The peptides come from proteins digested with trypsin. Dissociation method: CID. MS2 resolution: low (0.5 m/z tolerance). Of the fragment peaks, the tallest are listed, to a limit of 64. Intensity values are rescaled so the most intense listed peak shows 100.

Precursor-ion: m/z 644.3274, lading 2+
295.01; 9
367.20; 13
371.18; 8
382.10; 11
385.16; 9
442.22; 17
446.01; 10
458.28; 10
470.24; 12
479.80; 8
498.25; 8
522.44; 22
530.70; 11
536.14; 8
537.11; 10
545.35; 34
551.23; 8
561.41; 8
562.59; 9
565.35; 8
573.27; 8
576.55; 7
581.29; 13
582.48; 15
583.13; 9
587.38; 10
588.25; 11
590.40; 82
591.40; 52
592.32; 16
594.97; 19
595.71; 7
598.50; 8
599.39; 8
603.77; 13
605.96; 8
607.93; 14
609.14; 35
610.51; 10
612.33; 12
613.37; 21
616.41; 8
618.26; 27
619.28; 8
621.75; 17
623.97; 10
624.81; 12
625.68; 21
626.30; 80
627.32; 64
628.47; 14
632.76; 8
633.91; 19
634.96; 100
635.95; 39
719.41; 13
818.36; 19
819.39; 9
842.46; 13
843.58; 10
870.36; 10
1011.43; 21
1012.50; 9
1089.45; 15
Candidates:
1. VVN(deam)GVVMNAGGGGR, probability 50%
Measured neutral mass: 1286.640 Da
Interpreted peaks:
295.01; 9 ?
367.20; 13 ?
371.18; 8 b4
382.10; 11 ?
385.16; 9 y5-H2O
442.22; 17 a5
446.01; 10 ?
458.28; 10 ?
470.24; 12 b5
479.80; 8 ?
498.25; 8 ?
522.44; 22 ?
530.70; 11 ?
536.14; 8 ?
537.11; 10 ?
545.35; 34 y12++
551.23; 8 b6-H2O
561.41; 8 ?
562.59; 9 ?
565.35; 8 ?
573.27; 8 ?
576.55; 7 ?
581.29; 13 ?
582.48; 15 ?
583.13; 9 ?
587.38; 10 ?
588.25; 11 y7
590.40; 82 ?
591.40; 52 ?
592.32; 16 ?
594.97; 19 y13++
595.71; 7 ?
598.50; 8 ?
599.39; 8 ?
603.77; 13 ?
605.96; 8 ?
607.93; 14 ?
609.14; 35 ?
610.51; 10 ?
612.33; 12 ?
613.37; 21 ?
616.41; 8 ?
618.26; 27 ?
619.28; 8 ?
621.75; 17 ?
623.97; 10 ?
624.81; 12 ?
625.68; 21 ?
626.30; 80 ?
627.32; 64 ?
628.47; 14 ?
632.76; 8 ?
633.91; 19 ?
634.96; 100 p-H2O++
635.95; 39 ?
719.41; 13 y8
818.36; 19 y9
819.39; 9 y9 iso1
842.46; 13 ?
843.58; 10 ?
870.36; 10 ?
1011.43; 21 ?
1012.50; 9 ?
1089.45; 15 y12